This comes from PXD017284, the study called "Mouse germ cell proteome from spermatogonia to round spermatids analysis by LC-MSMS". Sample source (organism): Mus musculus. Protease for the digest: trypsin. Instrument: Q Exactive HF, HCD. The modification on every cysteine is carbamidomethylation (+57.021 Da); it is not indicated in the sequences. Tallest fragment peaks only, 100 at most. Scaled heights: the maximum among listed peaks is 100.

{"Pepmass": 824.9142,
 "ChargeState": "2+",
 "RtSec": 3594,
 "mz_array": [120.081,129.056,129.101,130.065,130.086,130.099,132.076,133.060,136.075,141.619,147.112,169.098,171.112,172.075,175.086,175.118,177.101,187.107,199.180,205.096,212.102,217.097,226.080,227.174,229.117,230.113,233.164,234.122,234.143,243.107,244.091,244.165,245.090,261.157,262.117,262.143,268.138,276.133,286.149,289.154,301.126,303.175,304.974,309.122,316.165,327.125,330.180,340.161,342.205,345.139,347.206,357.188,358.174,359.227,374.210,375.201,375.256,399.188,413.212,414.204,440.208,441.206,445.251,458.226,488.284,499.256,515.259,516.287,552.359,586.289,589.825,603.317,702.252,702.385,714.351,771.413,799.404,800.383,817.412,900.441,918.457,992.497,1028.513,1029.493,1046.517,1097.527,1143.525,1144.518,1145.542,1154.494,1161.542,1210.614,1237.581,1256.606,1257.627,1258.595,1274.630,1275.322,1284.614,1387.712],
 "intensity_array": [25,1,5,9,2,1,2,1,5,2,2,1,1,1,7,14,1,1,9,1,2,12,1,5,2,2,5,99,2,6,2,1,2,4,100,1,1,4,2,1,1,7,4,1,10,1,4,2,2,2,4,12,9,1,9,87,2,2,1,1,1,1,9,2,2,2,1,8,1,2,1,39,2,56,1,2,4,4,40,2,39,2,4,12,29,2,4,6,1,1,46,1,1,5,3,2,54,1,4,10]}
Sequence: NFILDQTN(deam)VSAAAQR (0.99)
Mods: deamidation on N8
Elemental formula: C70H113N21O25
Error: -4.7 ppm
Intensity explained: 85%
Backbone bonds with an ion: 13 of 14
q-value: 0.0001
Order not shown by the fragments: N1-F2
Identified fragments: y1 = 175.118 | y2 = 303.175 | y3 = 374.210 | y4 = 445.251 | y5 = 516.287 | y7 = 702.385 | y8 = 817.412 | y9 = 918.457 | y11 = 1161.542 | y12 = 1274.630 | y13 = 1387.712 | b2 = 262.117 | b3 = 375.201 | b4 = 488.284 | b5 = 603.317 | b9 = 1046.517 | y2-NH3 = 286.149 | y5-NH3 = 499.256 | y8-H2O = 799.404 | y8-NH3 = 800.383 | y9-H2O = 900.441 | y11-H2O = 1143.525 | y11-NH3 = 1144.518 | y12-H2O = 1256.606 | b2-NH3 = 245.090 | b3-H2O = 357.188 | b3-NH3 = 358.174 | b5-NH3 = 586.289 | b9-NH3 = 1029.493 | b12-NH3 = 1258.595 | a2 = 234.122 | a3 = 347.206 | int VS-H2O = 169.098 | int VS = 187.107 | int IL-CO = 199.180 | int QT-H2O = 212.102 | int IL = 227.174 | int LD = 229.117 | int QT = 230.113 | int FI-CO = 233.164 | int DQ = 244.091 | int FI = 261.157 | int DQT = 345.139 | int LDQT = 458.226 | imm. F = 120.081